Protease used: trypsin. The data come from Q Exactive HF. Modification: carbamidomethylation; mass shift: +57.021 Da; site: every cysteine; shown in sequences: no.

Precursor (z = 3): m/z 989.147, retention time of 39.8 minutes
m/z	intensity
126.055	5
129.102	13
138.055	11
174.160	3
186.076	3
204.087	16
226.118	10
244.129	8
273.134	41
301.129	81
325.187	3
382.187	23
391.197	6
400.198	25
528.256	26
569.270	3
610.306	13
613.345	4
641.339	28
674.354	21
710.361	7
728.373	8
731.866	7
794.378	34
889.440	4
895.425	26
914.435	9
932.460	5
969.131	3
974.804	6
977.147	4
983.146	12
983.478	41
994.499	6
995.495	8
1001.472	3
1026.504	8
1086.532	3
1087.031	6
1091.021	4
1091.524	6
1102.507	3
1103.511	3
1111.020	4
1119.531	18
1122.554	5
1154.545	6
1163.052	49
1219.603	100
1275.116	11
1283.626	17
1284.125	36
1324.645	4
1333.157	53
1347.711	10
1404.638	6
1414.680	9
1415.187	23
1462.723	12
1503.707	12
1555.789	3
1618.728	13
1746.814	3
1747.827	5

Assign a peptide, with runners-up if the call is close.
HYVQISGESTSTNVDKPQVTPQSGSYR
Match probability: 99%

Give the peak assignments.
226.118	int PQ
244.129	int DK
273.134	a2
301.129	b2
325.187	int PQV
382.187	b3-H2O
391.197	int YVQ
400.198	b3
528.256	b4
569.270	y5
610.306	y11++
613.345	a5
641.339	b5
674.354	y12++
710.361	b6-H2O
728.373	b6
731.866	y13++
794.378	y7
895.425	y8
914.435	b8
932.460	y17++
983.146	precursor-H2O+++
983.478	precursor-NH3+++
994.499	y9
995.495	y9 isotope
1001.472	b9
1026.504	y19++
1086.532	b20++
1087.031	b20++ isotope
1091.021	y20++
1091.524	y20++ isotope
1102.507	b10
1103.511	b10 isotope
1111.020	y21-NH3++
1119.531	y21++
1122.554	y10
1154.545	y22-NH3++
1163.052	y22++
1219.603	y11
1275.116	y24-NH3++
1283.626	y24++
1284.125	y24++ isotope
1324.645	y25-NH3++
1333.157	y25++
1347.711	y12
1404.638	b13
1414.680	y26++
1415.187	y26++ isotope
1462.723	y13
1503.707	b14
1618.728	b15
1746.814	b16
1747.827	b16 isotope

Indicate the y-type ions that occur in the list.
y5, y7, y8, y9, y10, y11, y12, y13, y17, y19, y20, y21, y22, y24, y25 and y26.

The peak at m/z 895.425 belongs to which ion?
It is y8 at m/z 895.425: the last 8 residues (TPQSGSYR), charge 1+.